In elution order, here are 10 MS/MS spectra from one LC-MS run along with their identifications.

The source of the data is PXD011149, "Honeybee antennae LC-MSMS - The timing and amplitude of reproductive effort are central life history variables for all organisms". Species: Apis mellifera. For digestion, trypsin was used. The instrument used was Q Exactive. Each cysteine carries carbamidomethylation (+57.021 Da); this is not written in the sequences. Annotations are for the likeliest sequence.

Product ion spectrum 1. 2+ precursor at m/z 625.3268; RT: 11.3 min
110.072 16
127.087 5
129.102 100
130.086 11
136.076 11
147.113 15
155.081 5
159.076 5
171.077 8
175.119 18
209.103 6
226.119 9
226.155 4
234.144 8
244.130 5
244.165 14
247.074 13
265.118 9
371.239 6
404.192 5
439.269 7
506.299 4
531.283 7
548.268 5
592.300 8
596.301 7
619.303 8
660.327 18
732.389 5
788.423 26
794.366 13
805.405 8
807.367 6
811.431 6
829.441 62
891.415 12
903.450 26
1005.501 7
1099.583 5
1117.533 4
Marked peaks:
- y1-H2O, 129.10
- y1-NH3, 130.09
- Imm-Y, 136.08
- y1, 147.11
- y2, 234.14
- a2, 265.12
- y5, 548.27
- int PLANAE, 596.30
- y6, 619.30
- y7, 732.39
- y8-H2O, 811.43
- y8, 829.44
Peptide call: EYKPLANAESK
P(correct): 99%
Theoretical neutral mass: 1248.6350 Da
Organism: Apis mellifera

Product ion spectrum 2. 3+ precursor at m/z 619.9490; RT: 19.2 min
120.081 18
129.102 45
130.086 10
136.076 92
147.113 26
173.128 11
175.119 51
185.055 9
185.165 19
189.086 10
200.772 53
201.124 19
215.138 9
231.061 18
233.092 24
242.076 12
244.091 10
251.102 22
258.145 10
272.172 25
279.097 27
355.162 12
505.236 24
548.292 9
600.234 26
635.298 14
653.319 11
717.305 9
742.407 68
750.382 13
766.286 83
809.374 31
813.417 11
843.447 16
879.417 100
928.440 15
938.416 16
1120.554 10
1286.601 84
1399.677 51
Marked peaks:
- y1-H2O, 129.10
- y1-NH3, 130.09
- Imm-Y, 136.08
- y1, 147.11
- a2, 251.10
- b2, 279.10
- y7, 742.41
- y8, 843.45
- y10, 1120.55
Peptide call: YDAEMQNYTPPKGESK
P(correct): 90%
Theoretical neutral mass: 1856.8251 Da
Organism: Apis mellifera

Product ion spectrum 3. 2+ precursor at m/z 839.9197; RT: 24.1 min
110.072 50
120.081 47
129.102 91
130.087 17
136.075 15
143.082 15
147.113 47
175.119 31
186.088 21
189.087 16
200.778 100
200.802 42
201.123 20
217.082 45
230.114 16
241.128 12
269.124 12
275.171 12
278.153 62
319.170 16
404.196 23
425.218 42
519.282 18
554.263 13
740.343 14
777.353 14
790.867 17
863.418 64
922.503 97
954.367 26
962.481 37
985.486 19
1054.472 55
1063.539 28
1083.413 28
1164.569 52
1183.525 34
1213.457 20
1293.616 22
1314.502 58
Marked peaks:
- y1-H2O, 129.10
- y1-NH3, 130.09
- y1, 147.11
- b2, 201.12
- y2, 278.15
- y7, 863.42
- y8, 962.48
- y9, 1063.54
- y10, 1164.57
- y11, 1293.62
Peptide call: LSGQETTVTQENIMK
P(correct): 99%
Theoretical neutral mass: 1677.8244 Da
Organism: Apis mellifera

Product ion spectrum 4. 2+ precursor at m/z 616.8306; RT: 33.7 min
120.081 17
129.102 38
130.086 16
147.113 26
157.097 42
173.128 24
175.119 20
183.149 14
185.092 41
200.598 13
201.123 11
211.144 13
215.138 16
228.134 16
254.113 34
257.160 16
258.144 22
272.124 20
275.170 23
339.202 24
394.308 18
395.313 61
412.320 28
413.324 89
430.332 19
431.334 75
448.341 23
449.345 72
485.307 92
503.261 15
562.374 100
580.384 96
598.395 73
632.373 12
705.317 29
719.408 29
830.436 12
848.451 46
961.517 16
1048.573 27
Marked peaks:
- Imm-F, 120.08
- y1-H2O, 129.10
- y1-NH3, 130.09
- y1, 147.11
- a2, 157.10
- b2, 185.09
- b3-H2O, 254.11
- y2-H2O, 257.16
- y2-NH3, 258.14
- b3, 272.12
- y2, 275.17
- int PIQ, 339.20
- y4, 485.31
- y5, 632.37
- y6, 719.41
- y7-H2O, 830.44
- y7, 848.45
- y9, 1048.57
Peptide call: SPSIESFPIQK
P(correct): 99%
Theoretical neutral mass: 1231.6449 Da
Organism: Apis mellifera

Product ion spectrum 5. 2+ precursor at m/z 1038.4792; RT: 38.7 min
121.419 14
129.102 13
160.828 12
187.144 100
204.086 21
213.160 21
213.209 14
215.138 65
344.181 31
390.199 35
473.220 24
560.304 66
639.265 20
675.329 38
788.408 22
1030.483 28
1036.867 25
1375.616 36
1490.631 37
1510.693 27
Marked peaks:
- y1-H2O, 129.10
- a2, 187.14
- b2, 215.14
- b3, 344.18
- y3, 390.20
- b4, 473.22
- y5, 560.30
- y6, 675.33
- y7, 788.41
- y12, 1375.62
- y13, 1490.63
Peptide call: TLEEIDGCQNQIDGLNEK
P(correct): 99%
Theoretical neutral mass: 2074.9477 Da

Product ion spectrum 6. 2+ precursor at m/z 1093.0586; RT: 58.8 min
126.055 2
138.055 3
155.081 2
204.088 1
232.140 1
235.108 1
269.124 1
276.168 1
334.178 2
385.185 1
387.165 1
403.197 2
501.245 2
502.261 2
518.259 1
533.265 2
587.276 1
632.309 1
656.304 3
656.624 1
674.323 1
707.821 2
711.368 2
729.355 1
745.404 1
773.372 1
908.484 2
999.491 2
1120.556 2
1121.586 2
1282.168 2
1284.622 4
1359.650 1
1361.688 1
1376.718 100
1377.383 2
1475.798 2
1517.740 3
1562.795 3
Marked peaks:
- int PG, 155.08
- b2, 235.11
- y2, 276.17
- b3, 334.18
- b5-H2O, 518.26
- y4, 533.27
- int PGSQVY, 632.31
- y7, 908.48
- y12, 1376.72
- y13, 1475.80
- y14, 1562.80
Peptide call: SFVTTSSVPGSQVYLVQETR
P(correct): 90%
Theoretical neutral mass: 2184.1063 Da

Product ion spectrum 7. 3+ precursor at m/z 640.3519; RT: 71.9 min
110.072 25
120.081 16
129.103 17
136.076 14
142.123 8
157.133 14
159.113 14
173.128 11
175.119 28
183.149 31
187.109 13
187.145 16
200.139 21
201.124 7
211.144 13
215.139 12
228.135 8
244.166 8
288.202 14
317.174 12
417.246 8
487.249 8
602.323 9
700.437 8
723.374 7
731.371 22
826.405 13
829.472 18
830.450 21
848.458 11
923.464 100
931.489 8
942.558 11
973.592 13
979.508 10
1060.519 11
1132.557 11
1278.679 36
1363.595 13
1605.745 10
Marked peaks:
- Imm-H, 110.07
- y1, 175.12
- y2, 288.20
- y6, 700.44
- y7, 829.47
- y8, 942.56
Peptide call: NPLSPSLMHLETIPTIR
P(correct): 90%
Theoretical neutral mass: 1918.0346 Da
Organism: Apis mellifera
Probable co-eluting peptide: ITPLEACAHPFFDELR/3 at m/z 639.32, with b2 215.14, y3 417.25, y6 826.41, y7 923.46, y8 1060.52

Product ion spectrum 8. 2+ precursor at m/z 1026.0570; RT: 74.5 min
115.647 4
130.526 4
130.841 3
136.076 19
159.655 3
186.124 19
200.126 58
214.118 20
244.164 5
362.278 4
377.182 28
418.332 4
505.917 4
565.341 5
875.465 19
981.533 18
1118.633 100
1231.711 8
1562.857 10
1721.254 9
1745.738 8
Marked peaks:
- Imm-Y, 136.08
- a2, 186.12
- b2, 214.12
- y2, 244.16
- b3, 377.18
- y5, 565.34
- y10, 1118.63
- y11, 1231.71
Peptide call: NVYIGSWLPQQSILAHPK
P(correct): 90%
Theoretical neutral mass: 2050.1000 Da
Organism: Apis mellifera

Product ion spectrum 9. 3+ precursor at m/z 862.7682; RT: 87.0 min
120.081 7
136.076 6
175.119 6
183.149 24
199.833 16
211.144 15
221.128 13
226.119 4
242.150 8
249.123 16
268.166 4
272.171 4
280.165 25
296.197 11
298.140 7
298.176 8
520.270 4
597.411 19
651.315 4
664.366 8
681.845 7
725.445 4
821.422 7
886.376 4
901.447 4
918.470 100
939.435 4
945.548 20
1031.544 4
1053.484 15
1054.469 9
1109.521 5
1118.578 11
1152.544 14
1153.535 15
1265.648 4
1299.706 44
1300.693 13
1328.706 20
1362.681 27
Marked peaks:
- b2, 242.15
- int IPG, 268.17
- int PIS-H2O, 280.17
- int PIS, 298.18
- y5, 520.27
- y6, 651.32
- y8, 821.42
- y9-NH3, 901.45
- y9, 918.47
- y10, 1031.54
- b10-H2O, 1109.52
- y11, 1118.58
- y13, 1328.71
Peptide call: IQLNNEDVNSMPISIPGLMSNTAK
P(correct): 90%
Theoretical neutral mass: 2585.2829 Da
Organism: Apis mellifera

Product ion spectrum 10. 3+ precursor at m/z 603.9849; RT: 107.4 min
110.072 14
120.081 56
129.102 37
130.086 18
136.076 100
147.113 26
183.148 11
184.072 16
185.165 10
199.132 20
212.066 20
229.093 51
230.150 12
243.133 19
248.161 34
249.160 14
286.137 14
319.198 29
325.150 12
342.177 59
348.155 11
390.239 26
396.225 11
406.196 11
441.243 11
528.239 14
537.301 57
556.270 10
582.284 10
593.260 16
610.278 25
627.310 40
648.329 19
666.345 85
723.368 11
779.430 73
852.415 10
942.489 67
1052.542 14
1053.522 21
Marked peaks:
- Imm-F, 120.08
- y1-H2O, 129.10
- y1-NH3, 130.09
- Imm-Y, 136.08
- y1, 147.11
- b2-NH3, 212.07
- b2, 229.09
- y2-H2O, 230.15
- int LE, 243.13
- y2, 248.16
- int VDA, 286.14
- y3, 319.20
- b3-NH3, 325.15
- b3, 342.18
- int EFA, 348.16
- int YLE, 406.20
- b4, 441.24
- y5, 537.30
- b5, 556.27
- b6-NH3, 610.28
- b6, 627.31
- y6-H2O, 648.33
- y6, 666.35
- b7-NH3, 723.37
- y7, 779.43
- y8, 942.49
- y9-H2O, 1052.54
- y9-NH3, 1053.52
Peptide call: NNLVDALQYLEFAATK
P(correct): 99%
Theoretical neutral mass: 1808.9309 Da
Organism: Apis mellifera